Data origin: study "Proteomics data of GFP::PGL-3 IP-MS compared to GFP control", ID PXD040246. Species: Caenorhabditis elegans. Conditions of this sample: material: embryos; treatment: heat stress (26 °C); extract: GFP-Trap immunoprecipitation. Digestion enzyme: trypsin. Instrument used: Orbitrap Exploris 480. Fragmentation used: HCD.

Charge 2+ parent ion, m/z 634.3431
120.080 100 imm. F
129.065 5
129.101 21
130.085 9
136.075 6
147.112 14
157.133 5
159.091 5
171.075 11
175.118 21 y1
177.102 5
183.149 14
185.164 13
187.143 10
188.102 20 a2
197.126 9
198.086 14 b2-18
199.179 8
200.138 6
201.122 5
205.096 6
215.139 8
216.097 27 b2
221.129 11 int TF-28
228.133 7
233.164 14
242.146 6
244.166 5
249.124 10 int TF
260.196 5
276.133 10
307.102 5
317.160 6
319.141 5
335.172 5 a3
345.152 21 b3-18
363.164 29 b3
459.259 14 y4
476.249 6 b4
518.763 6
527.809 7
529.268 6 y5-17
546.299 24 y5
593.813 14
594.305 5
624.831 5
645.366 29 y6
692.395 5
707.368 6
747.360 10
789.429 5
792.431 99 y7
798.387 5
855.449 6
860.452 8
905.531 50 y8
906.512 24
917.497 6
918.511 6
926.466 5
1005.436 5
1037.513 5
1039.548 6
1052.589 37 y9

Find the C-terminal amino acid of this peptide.
Residue: arginine (R).

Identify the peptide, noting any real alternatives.
NTFIFVSQGVR
Probability correct: 99%

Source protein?
SET domain-containing protein 3 (set-3, P34318), residues 245 to 255.

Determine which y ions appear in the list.
y1, y4, y5, y6, y7, y8 and y9.